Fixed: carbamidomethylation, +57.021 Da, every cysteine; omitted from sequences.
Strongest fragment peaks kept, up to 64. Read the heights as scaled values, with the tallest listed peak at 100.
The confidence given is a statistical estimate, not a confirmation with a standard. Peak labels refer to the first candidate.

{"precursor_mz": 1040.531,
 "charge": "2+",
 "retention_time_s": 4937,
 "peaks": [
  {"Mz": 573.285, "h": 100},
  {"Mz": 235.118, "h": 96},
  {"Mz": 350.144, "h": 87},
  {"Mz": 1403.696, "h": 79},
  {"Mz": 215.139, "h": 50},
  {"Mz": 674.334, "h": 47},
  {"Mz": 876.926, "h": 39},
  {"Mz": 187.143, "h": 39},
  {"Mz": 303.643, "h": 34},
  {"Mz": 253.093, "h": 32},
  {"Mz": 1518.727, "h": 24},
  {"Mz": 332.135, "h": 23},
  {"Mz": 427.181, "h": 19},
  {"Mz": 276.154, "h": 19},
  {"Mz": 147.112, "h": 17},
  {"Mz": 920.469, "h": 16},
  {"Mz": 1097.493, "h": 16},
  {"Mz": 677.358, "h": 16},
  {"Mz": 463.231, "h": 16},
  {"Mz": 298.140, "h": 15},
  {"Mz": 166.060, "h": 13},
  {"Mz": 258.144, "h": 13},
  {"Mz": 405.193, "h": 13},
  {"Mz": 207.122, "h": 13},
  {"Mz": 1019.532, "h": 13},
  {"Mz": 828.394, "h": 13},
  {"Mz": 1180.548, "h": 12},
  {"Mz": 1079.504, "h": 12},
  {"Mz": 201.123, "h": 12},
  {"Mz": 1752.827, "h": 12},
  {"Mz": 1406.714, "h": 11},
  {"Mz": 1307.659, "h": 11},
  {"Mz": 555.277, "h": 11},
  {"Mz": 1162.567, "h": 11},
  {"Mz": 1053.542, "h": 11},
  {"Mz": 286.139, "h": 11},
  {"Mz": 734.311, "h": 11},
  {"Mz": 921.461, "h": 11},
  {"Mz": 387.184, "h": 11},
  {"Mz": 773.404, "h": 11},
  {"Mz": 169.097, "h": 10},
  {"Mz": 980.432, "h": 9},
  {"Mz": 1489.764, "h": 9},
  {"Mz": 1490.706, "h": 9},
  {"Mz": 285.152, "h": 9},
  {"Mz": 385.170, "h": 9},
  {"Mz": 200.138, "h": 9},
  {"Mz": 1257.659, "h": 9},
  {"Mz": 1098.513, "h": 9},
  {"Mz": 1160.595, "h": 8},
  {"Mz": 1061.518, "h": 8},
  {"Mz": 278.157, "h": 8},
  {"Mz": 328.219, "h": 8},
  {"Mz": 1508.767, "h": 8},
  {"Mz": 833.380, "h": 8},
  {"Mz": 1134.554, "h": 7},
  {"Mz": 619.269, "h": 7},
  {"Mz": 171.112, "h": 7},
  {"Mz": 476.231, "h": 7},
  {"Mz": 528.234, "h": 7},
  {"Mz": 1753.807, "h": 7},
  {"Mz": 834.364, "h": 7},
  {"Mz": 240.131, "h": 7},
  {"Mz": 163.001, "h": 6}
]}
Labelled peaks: 147.112 is y1 +K, 276.154 is y2 +E, 405.193 is y3 +E, 476.231 is y4 +A, 573.285 is y5 +P, 674.334 is y6 +T, 773.404 is y7 +V, 920.469 is y8 +F, 1019.532 is y9 +V, 1134.554 is y10 +D, 1403.696 is y13 +PTA, 1518.727 is y14 +D, 828.394 is y15++ +H, 1752.827 is y16 +P, 876.926 is y16++, 215.139 is b2 +TL, 328.219 is b3 +L, 677.358 is b6 +PHD, 1061.518 is b10, 1160.595 is b11 +V, 1307.659 is b12 +F, 1406.714 is b13 +V, 258.144 is y2-H2O, 387.184 is y3-H2O, 555.277 is y5-H2O, 1489.764 is b14-H2O, 187.143 is a2, 169.097 is int(PA), 201.123 is int(VT), 207.122 is int(PH-CO), 235.118 is int(PH), 253.093 is int(HD), 286.139 is int(ADV), 298.140 is int(PAE), 350.144 is int(PHD), 385.170 is int(DPTA), 427.181 is int(PAEE), 463.231 is int(LPHD)
Best match: TLLPHDPTADVFVTPAEEK (secure, 99%)
Modifications: none
Monoisotopic mass: 2079.0524 Da
Bonds covered: 15 of 18
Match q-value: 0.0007
From protein: Ribosome biogenesis protein BRX1 homolog (BRIX1, Q8TDN6)
Protein positions: 296-314
Protein's organism: Homo sapiens
Measured neutral mass: 2079.047 Da

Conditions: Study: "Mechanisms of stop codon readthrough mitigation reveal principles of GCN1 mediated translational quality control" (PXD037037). The study's record names Caenorhabditis elegans and Homo sapiens. The study examines how metazoan cells clear proteins made by stop codon readthrough into the 3′UTR, involving the BAG6 chaperone complex and the ribosome collision sensor GCN1. Proteomics covers affinity pull-downs (GFP-Trap interactome and mRNA pull-down of a YFP reporter) from C. elegans and samples from human HEK293 cells. Proteins were digested with trypsin. The mass spectrometer used was Q Exactive HF, with HCD as the fragmentation method.